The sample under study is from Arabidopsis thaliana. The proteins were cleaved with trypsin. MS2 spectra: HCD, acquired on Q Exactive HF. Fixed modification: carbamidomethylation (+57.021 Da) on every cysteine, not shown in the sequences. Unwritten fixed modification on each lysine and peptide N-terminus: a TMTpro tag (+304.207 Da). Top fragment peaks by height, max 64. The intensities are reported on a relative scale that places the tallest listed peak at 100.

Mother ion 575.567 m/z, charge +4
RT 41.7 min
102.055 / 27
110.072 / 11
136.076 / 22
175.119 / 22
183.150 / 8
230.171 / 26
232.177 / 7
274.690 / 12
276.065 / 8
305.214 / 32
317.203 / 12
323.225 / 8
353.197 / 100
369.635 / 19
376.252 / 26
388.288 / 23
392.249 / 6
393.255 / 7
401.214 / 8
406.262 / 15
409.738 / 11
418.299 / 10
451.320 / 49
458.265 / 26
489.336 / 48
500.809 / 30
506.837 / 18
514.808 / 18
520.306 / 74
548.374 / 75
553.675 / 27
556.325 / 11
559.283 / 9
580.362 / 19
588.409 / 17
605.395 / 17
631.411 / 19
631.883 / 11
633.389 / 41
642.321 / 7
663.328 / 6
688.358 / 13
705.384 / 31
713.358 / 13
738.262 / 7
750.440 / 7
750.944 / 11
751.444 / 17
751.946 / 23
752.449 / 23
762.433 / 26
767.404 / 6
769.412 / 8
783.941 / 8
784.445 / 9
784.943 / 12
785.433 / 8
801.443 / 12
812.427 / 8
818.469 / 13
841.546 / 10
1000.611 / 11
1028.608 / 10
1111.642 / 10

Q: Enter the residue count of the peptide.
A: Peptide length = 11 residues.

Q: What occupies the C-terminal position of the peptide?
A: K = lysine.

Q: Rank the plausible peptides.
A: TNLECDSYKEK
Match probability: 0.99

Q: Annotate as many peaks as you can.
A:
imm. E: 102.055
imm. Y: 136.076
cleaved tag: 305.214
b_1: 406.262
y_1: 451.320
y_3 2+: 506.837
b_2: 520.306
y_2: 580.362
a_3: 605.395
y_5 2+: 631.883
b_3: 633.389
b_4: 762.433
y_7 2+: 769.412

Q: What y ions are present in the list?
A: y1, y2, y3, y5 and y7.

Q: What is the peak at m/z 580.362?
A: m/z 580.362 represents y_2, namely the last 2 residues (EK), charge 1+.